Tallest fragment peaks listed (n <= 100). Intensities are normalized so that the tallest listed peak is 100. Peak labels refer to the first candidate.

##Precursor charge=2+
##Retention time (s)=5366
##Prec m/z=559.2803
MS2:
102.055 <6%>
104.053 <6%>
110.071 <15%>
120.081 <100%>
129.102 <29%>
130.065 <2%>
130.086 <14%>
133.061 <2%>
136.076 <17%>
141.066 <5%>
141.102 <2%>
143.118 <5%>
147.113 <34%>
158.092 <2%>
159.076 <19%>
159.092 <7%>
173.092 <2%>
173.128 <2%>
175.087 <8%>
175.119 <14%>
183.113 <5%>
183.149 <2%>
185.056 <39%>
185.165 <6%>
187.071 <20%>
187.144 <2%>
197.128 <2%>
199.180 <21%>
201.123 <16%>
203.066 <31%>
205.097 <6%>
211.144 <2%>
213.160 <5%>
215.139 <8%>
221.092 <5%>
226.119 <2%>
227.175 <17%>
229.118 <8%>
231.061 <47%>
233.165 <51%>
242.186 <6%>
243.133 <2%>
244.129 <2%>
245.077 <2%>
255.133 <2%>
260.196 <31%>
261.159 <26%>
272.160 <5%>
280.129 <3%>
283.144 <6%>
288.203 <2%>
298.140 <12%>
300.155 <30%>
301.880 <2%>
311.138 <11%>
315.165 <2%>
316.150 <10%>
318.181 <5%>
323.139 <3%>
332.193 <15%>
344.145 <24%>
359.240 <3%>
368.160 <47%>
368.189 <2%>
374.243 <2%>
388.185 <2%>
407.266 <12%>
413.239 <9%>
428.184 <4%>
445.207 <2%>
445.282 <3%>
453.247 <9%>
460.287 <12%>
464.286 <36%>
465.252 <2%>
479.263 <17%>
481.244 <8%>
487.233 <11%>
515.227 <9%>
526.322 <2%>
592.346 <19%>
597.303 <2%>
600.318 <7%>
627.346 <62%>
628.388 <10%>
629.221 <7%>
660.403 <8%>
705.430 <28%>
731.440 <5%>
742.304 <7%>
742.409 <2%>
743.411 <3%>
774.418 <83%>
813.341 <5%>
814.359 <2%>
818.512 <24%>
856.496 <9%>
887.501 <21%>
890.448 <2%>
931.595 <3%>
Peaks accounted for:
y(1)+ +K: 147.113
y(2)+ +L: 260.196
y(3)+ +F: 407.266
y(4)+ +G: 464.286
y(5)+ +Y: 627.346
y(6)+ +F: 774.418
y(7)+ +L: 887.501
b(2)+ +DD: 231.061
b(3)+ +L: 344.145
y(1)-H2O+: 129.102
y(1)-NH3+: 130.086
y(2)-H2O+: 242.186
a(2)+: 203.066
a(3)+: 316.150
internal DL-CO: 201.123
internal GF: 205.097
internal YG: 221.092
internal DL: 229.118
internal LF-CO: 233.165
internal LF: 261.159
internal FY-CO: 283.144
internal FY: 311.138
internal GFL: 318.181
internal FYG: 368.160
internal LFYG: 481.244
internal FYGF: 515.227
Imm-F: 120.081
Imm-Y: 136.076
Top candidate: DDLFYGFLK - 0.99
Modifications: none
Theoretical neutral mass: 1116.5492 Da
Protein's organism: Homo sapiens
Precursor neutral mass: 1116.546 Da
Order taken from the database: none

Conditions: The sample material stems from Homo sapiens. Sample details: material: saliva; clinical group: healthy; fraction: 7. Proteins were subjected to digestion with trypsin. Acquired with HCD fragmentation.